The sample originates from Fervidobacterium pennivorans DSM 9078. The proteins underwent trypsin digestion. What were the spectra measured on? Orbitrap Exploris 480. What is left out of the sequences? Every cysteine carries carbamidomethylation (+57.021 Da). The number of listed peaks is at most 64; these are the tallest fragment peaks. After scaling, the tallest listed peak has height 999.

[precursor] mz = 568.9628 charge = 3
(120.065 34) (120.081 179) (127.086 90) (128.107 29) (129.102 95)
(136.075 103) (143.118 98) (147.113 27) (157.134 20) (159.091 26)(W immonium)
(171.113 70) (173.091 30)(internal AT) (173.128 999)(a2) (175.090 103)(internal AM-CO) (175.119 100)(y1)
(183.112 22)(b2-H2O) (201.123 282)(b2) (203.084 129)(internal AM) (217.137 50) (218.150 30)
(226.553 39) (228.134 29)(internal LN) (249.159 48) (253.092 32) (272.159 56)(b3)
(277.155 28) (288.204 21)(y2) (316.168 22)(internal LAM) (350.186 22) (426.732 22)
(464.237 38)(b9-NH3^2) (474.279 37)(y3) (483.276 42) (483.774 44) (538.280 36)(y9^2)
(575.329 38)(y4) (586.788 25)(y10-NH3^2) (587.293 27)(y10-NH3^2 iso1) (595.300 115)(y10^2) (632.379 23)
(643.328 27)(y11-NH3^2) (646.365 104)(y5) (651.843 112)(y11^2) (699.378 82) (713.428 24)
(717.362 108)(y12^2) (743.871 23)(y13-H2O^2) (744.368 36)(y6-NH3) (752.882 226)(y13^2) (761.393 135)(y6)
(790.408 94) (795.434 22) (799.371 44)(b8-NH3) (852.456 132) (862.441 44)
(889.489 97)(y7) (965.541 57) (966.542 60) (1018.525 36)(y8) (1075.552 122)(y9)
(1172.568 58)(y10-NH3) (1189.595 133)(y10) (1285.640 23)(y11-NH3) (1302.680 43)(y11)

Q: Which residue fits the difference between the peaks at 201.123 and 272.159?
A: The gap is 71.036, which matches alanine (A), residue mass 71.037.

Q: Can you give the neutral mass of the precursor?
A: Using (m/z − 1.00728) × 3, the mass is 1703.867 Da.

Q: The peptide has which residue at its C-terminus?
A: R, arginine.

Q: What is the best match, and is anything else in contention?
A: SLAMLNGEKDATWLR
Estimated probability: 99%

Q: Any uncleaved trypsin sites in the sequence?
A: Cleavage did not occur after K9; the total is 1.

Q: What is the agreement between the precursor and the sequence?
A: Against the calculated m/z of 568.9628, the error is 0.0 ppm.

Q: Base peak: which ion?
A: The ion observed at m/z 173.128 is a2. It represents the first 2 residues (SL), charge 1+, minus CO.